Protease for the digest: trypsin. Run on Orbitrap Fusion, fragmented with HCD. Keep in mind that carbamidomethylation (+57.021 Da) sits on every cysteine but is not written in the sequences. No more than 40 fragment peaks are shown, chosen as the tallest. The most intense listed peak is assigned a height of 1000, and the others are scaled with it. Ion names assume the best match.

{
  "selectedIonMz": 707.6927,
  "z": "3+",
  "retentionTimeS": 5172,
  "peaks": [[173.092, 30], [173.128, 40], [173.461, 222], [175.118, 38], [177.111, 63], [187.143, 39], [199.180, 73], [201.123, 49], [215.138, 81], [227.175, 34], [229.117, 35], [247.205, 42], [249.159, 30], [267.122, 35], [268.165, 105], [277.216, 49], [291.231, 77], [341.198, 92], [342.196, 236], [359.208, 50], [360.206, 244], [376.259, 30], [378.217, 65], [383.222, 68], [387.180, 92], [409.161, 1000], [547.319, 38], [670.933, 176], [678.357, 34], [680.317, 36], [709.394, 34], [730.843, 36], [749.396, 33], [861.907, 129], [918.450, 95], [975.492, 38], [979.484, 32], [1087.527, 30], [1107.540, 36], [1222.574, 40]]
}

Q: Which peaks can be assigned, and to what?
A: {"y1 +R": 175.12, "y5": 547.32, "y6 +M": 678.36, "y7 +A": 749.40, "y9 +TE": 979.48, "y10 +Q": 1107.54, "y11 +D": 1222.57, "y12 2+ +H": 680.32, "y13 2+ +T": 730.84, "y15 2+ +YV": 861.91, "y16 2+ +I": 918.45, "b2 +AT": 173.09, "b3-H2O": 268.17}

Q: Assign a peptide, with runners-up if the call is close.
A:
1. ATIIYVTHDQTEAMTLGTR (prob. 0.99)